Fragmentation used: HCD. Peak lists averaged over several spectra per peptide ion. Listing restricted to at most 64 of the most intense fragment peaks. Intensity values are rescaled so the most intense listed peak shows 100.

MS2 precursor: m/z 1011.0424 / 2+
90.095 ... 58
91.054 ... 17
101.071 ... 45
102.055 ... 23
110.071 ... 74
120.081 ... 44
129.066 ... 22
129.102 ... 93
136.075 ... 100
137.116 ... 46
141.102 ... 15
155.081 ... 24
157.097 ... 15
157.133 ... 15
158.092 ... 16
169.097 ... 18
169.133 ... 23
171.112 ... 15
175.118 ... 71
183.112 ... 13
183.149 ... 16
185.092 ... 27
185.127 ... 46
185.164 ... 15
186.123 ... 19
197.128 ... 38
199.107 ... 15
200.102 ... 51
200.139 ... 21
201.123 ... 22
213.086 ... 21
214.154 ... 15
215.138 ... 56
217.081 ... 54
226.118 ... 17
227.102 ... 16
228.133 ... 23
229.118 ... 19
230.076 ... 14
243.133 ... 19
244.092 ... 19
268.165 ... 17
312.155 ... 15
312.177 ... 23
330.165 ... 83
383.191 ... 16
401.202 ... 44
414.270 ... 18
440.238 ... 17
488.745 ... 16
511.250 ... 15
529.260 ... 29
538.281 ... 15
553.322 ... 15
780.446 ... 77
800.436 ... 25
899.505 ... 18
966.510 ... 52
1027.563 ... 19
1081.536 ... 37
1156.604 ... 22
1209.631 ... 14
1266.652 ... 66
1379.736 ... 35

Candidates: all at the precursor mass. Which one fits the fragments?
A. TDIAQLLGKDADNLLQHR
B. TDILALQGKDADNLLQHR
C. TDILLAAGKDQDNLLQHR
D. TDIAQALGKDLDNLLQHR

Pick A, TDIAQLLGKDADNLLQHR.

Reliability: very high
Matched peaks:
101.071 immonium Q
110.071 immonium H
158.092 y1-NH3
175.118 y1
217.081 b2
312.155 b3-H2O
312.177 y2
330.165 b3
383.191 b4-H2O
401.202 b4
440.238 y3
511.250 b5-H2O
529.260 b5
553.322 y4
780.446 y6
966.510 y8
1081.536 y9
1209.631 y10
1266.652 y11
1379.736 y12